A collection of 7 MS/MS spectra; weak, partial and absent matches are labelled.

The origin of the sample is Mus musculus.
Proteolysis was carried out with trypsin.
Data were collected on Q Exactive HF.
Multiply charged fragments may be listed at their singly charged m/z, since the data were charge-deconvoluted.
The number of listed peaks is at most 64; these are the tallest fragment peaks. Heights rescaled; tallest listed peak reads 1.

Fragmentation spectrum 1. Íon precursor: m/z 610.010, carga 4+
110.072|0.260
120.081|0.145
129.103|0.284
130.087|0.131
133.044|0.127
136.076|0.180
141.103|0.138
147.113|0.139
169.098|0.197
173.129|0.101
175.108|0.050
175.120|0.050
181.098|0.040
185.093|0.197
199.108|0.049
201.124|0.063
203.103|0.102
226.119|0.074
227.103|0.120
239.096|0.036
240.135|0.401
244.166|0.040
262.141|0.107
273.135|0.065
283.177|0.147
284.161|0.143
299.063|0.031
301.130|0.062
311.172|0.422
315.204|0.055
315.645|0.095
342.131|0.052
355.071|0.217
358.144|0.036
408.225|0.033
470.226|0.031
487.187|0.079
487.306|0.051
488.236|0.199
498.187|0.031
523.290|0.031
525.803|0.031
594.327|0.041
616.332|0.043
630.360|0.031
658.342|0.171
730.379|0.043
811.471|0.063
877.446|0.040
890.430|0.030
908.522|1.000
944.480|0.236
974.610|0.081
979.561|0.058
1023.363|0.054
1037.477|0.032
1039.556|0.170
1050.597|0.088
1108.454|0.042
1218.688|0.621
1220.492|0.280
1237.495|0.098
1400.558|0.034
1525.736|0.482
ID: HYC[+57.0215]GK[+57.0215]C[+57.0215]C[+57.0215]LTYC[+57.0215]FNKPEDK - 70%
Interpreted peaks:
110.072|0.260 imm H
120.081|0.145 imm F
129.103|0.284 y1-H2O
130.087|0.131 y1-NH3
133.044|0.127 imm C(cam)
136.076|0.180 imm Y
141.103|0.138 n/a
147.113|0.139 y1
169.098|0.197 n/a
173.129|0.101 n/a
175.108|0.050 n/a
175.120|0.050 n/a
181.098|0.040 n/a
185.093|0.197 n/a
199.108|0.049 n/a
201.124|0.063 n/a
203.103|0.102 n/a
226.119|0.074 n/a
227.103|0.120 n/a
239.096|0.036 n/a
240.135|0.401 n/a
244.166|0.040 n/a
262.141|0.107 y2
273.135|0.065 a2
283.177|0.147 n/a
284.161|0.143 n/a
299.063|0.031 n/a
301.130|0.062 b2
311.172|0.422 n/a
315.204|0.055 n/a
315.645|0.095 n/a
342.131|0.052 n/a
355.071|0.217 n/a
358.144|0.036 n/a
408.225|0.033 n/a
470.226|0.031 y4-H2O
487.187|0.079 n/a
487.306|0.051 n/a
488.236|0.199 y4
498.187|0.031 n/a
523.290|0.031 n/a
525.803|0.031 n/a
594.327|0.041 n/a
616.332|0.043 y5
630.360|0.031 n/a
658.342|0.171 n/a
730.379|0.043 y6
811.471|0.063 n/a
877.446|0.040 y7
890.430|0.030 n/a
908.522|1.000 n/a
944.480|0.236 n/a
974.610|0.081 n/a
979.561|0.058 n/a
1023.363|0.054 b7
1037.477|0.032 y8
1039.556|0.170 n/a
1050.597|0.088 n/a
1108.454|0.042 n/a
1218.688|0.621 n/a
1220.492|0.280 n/a
1237.495|0.098 b9
1400.558|0.034 b10
1525.736|0.482 n/a

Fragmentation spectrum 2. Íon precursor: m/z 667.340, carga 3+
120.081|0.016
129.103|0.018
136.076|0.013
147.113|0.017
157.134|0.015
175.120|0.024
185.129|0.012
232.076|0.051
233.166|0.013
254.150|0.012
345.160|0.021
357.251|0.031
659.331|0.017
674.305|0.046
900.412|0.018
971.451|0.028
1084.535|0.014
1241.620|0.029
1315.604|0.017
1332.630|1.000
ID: QQGKLLAC[+57.0215]IASRPGQC[+57.0215]GR - 60%
Interpreted peaks:
120.081|0.016 n/a
129.103|0.018 n/a
136.076|0.013 n/a
147.113|0.017 n/a
157.134|0.015 internal-LA-CO
175.120|0.024 y1
185.129|0.012 internal-LA
232.076|0.051 internal-AC[+57.0215]
233.166|0.013 n/a
254.150|0.012 n/a
345.160|0.021 internal-LAC[+57.0215]
357.251|0.031 n/a
659.331|0.017 n/a
674.305|0.046 y6
900.412|0.018 y8-NH3
971.451|0.028 y9-NH3
1084.535|0.014 y10-NH3
1241.620|0.029 n/a
1315.604|0.017 y12-NH3
1332.630|1.000 y12

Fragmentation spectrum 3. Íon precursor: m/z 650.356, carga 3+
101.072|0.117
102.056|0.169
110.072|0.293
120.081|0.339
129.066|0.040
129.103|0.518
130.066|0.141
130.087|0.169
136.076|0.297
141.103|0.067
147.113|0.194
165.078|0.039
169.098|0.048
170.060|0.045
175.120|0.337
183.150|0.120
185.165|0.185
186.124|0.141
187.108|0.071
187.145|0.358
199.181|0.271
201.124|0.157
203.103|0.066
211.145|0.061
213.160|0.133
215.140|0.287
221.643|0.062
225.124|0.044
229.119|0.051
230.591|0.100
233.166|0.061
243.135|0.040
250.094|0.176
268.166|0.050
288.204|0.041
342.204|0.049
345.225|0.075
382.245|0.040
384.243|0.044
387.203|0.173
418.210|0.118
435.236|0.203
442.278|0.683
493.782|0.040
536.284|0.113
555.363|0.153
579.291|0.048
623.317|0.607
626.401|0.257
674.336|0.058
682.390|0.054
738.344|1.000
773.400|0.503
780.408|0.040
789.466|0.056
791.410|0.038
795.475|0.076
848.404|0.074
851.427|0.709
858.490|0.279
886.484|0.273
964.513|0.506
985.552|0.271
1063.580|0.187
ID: TLVK[+57.0215]NC[+57.0215]IVLIDSTPYR - 70%
Interpreted peaks:
101.072|0.117 n/a
102.056|0.169 n/a
110.072|0.293 n/a
120.081|0.339 n/a
129.066|0.040 n/a
129.103|0.518 n/a
130.066|0.141 n/a
130.087|0.169 n/a
136.076|0.297 imm Y
141.103|0.067 n/a
147.113|0.194 n/a
165.078|0.039 n/a
169.098|0.048 n/a
170.060|0.045 n/a
175.120|0.337 y1
183.150|0.120 n/a
185.165|0.185 internal-LV-CO
186.124|0.141 n/a
187.108|0.071 n/a
187.145|0.358 a2
199.181|0.271 n/a
201.124|0.157 internal-ID-CO
203.103|0.066 n/a
211.145|0.061 n/a
213.160|0.133 internal-LV
215.140|0.287 b2
221.643|0.062 n/a
225.124|0.044 n/a
229.119|0.051 internal-ID
230.591|0.100 n/a
233.166|0.061 n/a
243.135|0.040 n/a
250.094|0.176 n/a
268.166|0.050 n/a
288.204|0.041 n/a
342.204|0.049 internal-LID
345.225|0.075 n/a
382.245|0.040 n/a
384.243|0.044 n/a
387.203|0.173 b6++
418.210|0.118 y3-NH3
435.236|0.203 y3
442.278|0.683 n/a
493.782|0.040 n/a
536.284|0.113 y4
555.363|0.153 n/a
579.291|0.048 n/a
623.317|0.607 y5
626.401|0.257 n/a
674.336|0.058 n/a
682.390|0.054 n/a
738.344|1.000 y6
773.400|0.503 b6
780.408|0.040 n/a
789.466|0.056 n/a
791.410|0.038 n/a
795.475|0.076 n/a
848.404|0.074 n/a
851.427|0.709 y7
858.490|0.279 a7
886.484|0.273 b7
964.513|0.506 y8
985.552|0.271 b8
1063.580|0.187 y9

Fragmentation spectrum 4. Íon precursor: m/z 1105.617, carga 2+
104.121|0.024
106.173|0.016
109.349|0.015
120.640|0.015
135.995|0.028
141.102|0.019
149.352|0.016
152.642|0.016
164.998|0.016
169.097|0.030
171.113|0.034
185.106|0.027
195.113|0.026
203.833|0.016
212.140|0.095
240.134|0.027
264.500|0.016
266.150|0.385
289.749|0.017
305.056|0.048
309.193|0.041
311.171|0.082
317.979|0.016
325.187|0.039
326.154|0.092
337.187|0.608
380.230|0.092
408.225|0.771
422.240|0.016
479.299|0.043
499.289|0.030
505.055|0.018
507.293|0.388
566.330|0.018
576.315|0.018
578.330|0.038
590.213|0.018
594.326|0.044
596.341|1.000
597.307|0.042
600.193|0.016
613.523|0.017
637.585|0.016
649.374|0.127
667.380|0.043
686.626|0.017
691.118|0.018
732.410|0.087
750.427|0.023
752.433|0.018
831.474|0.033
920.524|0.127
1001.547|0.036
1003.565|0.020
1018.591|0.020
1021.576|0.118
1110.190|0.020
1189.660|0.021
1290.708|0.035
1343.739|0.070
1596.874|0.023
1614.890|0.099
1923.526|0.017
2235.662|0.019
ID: AVTPPMPLLTPATPGGLPPAAAVA - 90%
Organism: Mus musculus
Interpreted peaks:
104.121|0.024 n/a
106.173|0.016 n/a
109.349|0.015 n/a
120.640|0.015 n/a
135.995|0.028 n/a
141.102|0.019 n/a
149.352|0.016 n/a
152.642|0.016 n/a
164.998|0.016 n/a
169.097|0.030 n/a
171.113|0.034 b2
185.106|0.027 n/a
195.113|0.026 n/a
203.833|0.016 n/a
212.140|0.095 n/a
240.134|0.027 internal-PAA
264.500|0.016 n/a
266.150|0.385 internal-PPA
289.749|0.017 n/a
305.056|0.048 n/a
309.193|0.041 n/a
311.171|0.082 internal-PAAA
317.979|0.016 n/a
325.187|0.039 internal-PGGL
326.154|0.092 internal-PPM
337.187|0.608 internal-PPAA
380.230|0.092 n/a
408.225|0.771 internal-PPAAA
422.240|0.016 internal-PGGLP
479.299|0.043 n/a
499.289|0.030 y6
505.055|0.018 n/a
507.293|0.388 internal-PPAAAV
566.330|0.018 n/a
576.315|0.018 n/a
578.330|0.038 n/a
590.213|0.018 n/a
594.326|0.044 n/a
596.341|1.000 y7
597.307|0.042 b6
600.193|0.016 n/a
613.523|0.017 n/a
637.585|0.016 n/a
649.374|0.127 internal-PPMPLL
667.380|0.043 n/a
686.626|0.017 n/a
691.118|0.018 n/a
732.410|0.087 n/a
750.427|0.023 n/a
752.433|0.018 n/a
831.474|0.033 n/a
920.524|0.127 b9
1001.547|0.036 n/a
1003.565|0.020 b10-H2O
1018.591|0.020 n/a
1021.576|0.118 b10
1110.190|0.020 n/a
1189.660|0.021 b12
1290.708|0.035 b13
1343.739|0.070 n/a
1596.874|0.023 b17-H2O
1614.890|0.099 b17
1923.526|0.017 n/a
2235.662|0.019 n/a

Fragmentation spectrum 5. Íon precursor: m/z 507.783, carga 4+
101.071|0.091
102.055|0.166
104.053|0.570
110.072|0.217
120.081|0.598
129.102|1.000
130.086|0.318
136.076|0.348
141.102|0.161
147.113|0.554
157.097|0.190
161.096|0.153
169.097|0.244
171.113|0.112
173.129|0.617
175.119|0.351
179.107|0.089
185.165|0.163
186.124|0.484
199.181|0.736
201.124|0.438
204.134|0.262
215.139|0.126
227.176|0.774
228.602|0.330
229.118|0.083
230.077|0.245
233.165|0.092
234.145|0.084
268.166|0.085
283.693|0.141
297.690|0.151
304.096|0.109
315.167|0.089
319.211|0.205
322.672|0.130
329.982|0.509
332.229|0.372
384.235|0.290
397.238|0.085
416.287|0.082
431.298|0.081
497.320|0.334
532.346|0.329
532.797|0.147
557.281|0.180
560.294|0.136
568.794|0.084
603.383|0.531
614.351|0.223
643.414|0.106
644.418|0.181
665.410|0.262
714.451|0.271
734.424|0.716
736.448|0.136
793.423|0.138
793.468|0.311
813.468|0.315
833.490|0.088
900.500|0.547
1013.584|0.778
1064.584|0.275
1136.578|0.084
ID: LNRLPAAGVGDMVMATVK[+57.0215]K - 75%
Interpreted peaks:
101.071|0.091 n/a
102.055|0.166 n/a
104.053|0.570 imm M
110.072|0.217 n/a
120.081|0.598 n/a
129.102|1.000 y1-H2O
130.086|0.318 y1-NH3
136.076|0.348 n/a
141.102|0.161 n/a
147.113|0.554 y1
157.097|0.190 n/a
161.096|0.153 n/a
169.097|0.244 n/a
171.113|0.112 n/a
173.129|0.617 n/a
175.119|0.351 n/a
179.107|0.089 n/a
185.165|0.163 n/a
186.124|0.484 n/a
199.181|0.736 n/a
201.124|0.438 n/a
204.134|0.262 n/a
215.139|0.126 n/a
227.176|0.774 n/a
228.602|0.330 n/a
229.118|0.083 n/a
230.077|0.245 n/a
233.165|0.092 n/a
234.145|0.084 n/a
268.166|0.085 n/a
283.693|0.141 n/a
297.690|0.151 b5++
304.096|0.109 internal-GDM
315.167|0.089 n/a
319.211|0.205 n/a
322.672|0.130 n/a
329.982|0.509 n/a
332.229|0.372 y2
384.235|0.290 b3
397.238|0.085 b8++
416.287|0.082 n/a
431.298|0.081 y3
497.320|0.334 b4
532.346|0.329 y4
532.797|0.147 b11++
557.281|0.180 n/a
560.294|0.136 n/a
568.794|0.084 y10++
603.383|0.531 y5
614.351|0.223 n/a
643.414|0.106 n/a
644.418|0.181 n/a
665.410|0.262 b6
714.451|0.271 n/a
734.424|0.716 y6
736.448|0.136 b7
793.423|0.138 n/a
793.468|0.311 b8
813.468|0.315 n/a
833.490|0.088 y7
900.500|0.547 n/a
1013.584|0.778 n/a
1064.584|0.275 b11
1136.578|0.084 y10

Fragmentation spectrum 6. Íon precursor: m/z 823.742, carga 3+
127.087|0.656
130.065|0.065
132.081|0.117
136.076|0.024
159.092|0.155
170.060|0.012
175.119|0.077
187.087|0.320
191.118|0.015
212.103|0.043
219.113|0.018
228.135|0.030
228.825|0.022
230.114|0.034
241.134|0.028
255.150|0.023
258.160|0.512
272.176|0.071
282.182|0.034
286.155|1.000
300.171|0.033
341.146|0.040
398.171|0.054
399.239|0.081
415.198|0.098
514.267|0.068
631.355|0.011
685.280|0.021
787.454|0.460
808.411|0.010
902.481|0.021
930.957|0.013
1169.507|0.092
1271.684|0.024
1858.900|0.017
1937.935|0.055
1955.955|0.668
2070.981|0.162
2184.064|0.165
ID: VWLDPNETNEIANAN[+0.9840]SRQQIR - 80%
Interpreted peaks:
127.087|0.656 n/a
130.065|0.065 n/a
132.081|0.117 n/a
136.076|0.024 n/a
159.092|0.155 imm W
170.060|0.012 n/a
175.119|0.077 y1
187.087|0.320 n/a
191.118|0.015 n/a
212.103|0.043 internal-PN
219.113|0.018 n/a
228.135|0.030 n/a
228.825|0.022 n/a
230.114|0.034 n/a
241.134|0.028 n/a
255.150|0.023 n/a
258.160|0.512 a2
272.176|0.071 internal-WL-CO
282.182|0.034 n/a
286.155|1.000 b2
300.171|0.033 internal-WL
341.146|0.040 internal-PNE
398.171|0.054 n/a
399.239|0.081 b3
415.198|0.098 internal-WLD
514.267|0.068 b4
631.355|0.011 n/a
685.280|0.021 internal-PNETNE
787.454|0.460 y6
808.411|0.010 y14++
902.481|0.021 y7
930.957|0.013 n/a
1169.507|0.092 n/a
1271.684|0.024 y11
1858.900|0.017 y16
1937.935|0.055 y17-H2O
1955.955|0.668 y17
2070.981|0.162 y18
2184.064|0.165 y19

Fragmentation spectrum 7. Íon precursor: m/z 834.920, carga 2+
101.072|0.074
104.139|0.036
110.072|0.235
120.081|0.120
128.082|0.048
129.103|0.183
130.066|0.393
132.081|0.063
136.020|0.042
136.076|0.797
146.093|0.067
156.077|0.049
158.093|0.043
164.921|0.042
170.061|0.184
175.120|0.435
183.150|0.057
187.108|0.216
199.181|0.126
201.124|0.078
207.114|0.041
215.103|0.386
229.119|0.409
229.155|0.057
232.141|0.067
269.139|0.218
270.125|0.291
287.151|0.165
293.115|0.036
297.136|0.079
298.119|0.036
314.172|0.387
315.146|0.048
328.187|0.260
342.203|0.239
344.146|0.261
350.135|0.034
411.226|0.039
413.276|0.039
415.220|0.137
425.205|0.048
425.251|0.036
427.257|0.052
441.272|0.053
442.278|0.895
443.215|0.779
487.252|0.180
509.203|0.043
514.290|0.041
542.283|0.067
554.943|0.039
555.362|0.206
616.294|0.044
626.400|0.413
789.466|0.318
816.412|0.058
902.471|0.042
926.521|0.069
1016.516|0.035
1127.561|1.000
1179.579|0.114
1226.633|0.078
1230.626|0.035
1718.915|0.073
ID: unidentified